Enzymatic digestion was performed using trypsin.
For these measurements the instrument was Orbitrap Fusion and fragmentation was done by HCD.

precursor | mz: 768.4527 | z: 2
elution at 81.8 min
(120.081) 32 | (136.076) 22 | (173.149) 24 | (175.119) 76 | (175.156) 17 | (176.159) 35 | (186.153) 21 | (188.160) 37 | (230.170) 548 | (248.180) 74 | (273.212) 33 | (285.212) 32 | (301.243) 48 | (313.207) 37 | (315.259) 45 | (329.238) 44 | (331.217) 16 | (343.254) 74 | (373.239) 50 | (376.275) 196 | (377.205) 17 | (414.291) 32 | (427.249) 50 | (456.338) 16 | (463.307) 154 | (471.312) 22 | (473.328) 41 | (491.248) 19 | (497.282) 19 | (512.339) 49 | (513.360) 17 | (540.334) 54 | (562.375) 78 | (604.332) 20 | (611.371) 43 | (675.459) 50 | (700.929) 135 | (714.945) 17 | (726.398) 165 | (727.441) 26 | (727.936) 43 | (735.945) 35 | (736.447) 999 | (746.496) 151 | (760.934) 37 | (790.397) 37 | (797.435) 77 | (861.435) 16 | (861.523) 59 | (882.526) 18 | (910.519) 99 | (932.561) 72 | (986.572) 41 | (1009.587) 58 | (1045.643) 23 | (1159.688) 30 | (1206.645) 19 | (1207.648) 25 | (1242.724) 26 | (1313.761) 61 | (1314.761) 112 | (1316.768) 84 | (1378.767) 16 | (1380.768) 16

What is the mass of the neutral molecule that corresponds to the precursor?
The neutral mass is 1534.891 Da, from (m/z − 1.00728) × 2.

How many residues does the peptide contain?
It has 10 residues.

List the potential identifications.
{"(+229.16)-M(+15.99)NLADALVSK(+229.16)": 0.90}

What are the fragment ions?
[(376.275, "y_1+"), (463.307, "y_2+"), (562.375, "y_3+"), (675.459, "y_4+"), (746.496, "y_5+"), (861.523, "y_6+"), (932.561, "y_7+"), (1045.643, "y_8+"), (1159.688, "y_9+"), (377.205, "b_1+"), (491.248, "b_2+"), (604.332, "b_3+"), (790.397, "b_5+"), (861.435, "b_6+"), (427.249, "b_2-CH4SO+"), (540.334, "b_3-CH4SO+"), (611.371, "b_4-CH4SO+"), (726.398, "b_5-CH4SO+"), (797.435, "b_6-CH4SO+"), (910.519, "b_7-CH4SO+"), (1009.587, "b_8-CH4SO+"), (736.447, "precursor-CH4SO++"), (230.170, "cleaved tag")]